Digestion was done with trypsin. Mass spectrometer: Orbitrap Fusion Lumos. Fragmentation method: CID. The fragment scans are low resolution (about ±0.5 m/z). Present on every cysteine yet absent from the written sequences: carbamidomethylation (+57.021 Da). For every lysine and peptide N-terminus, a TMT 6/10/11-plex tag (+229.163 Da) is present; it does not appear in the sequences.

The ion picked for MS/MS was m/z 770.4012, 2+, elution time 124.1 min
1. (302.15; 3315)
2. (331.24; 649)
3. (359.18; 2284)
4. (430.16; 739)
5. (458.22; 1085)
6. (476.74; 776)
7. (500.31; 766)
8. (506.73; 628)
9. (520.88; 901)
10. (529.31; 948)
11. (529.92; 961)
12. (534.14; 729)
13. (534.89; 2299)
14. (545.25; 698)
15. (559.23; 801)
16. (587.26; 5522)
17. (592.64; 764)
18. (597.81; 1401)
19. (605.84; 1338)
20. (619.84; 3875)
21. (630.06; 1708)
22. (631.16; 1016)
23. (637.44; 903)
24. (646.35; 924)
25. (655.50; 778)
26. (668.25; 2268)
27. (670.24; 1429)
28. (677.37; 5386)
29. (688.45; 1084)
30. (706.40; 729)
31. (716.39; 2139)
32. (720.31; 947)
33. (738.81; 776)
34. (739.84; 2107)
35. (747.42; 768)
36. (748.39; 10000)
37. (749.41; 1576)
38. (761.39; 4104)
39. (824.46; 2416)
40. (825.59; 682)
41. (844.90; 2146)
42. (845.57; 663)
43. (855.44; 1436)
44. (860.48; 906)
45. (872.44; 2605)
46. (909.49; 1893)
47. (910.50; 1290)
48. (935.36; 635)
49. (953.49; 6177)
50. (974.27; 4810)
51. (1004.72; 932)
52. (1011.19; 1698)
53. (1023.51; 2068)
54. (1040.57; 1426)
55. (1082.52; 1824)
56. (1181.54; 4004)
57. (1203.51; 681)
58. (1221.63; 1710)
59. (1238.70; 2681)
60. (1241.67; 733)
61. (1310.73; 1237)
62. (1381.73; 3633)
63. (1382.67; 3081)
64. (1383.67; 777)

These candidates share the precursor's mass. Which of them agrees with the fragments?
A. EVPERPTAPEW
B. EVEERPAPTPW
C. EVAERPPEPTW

B fits best. Matched b and y ions stand at 5 for A, 16 for B and 8 for C.

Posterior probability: 99%
Peak labels: 302.15 y2, 331.24 a1, 359.18 b1, 430.16 a2, 458.22 b2, 500.31 y4, 520.88 b7^2+, 559.23 a3, 587.26 b3, 619.84 b9^2+, 668.25 y6, 688.45 a4, 716.39 b4, 761.39 precursor-H2O^2+, 824.46 y7, 825.59 y7 isotope, 855.44 b5-NH3, 872.44 b5, 935.36 y8-H2O, 953.49 y8, 1023.51 b7-NH3, 1040.57 b7, 1082.52 y9, 1181.54 y10, 1221.63 b9-NH3, 1238.70 b9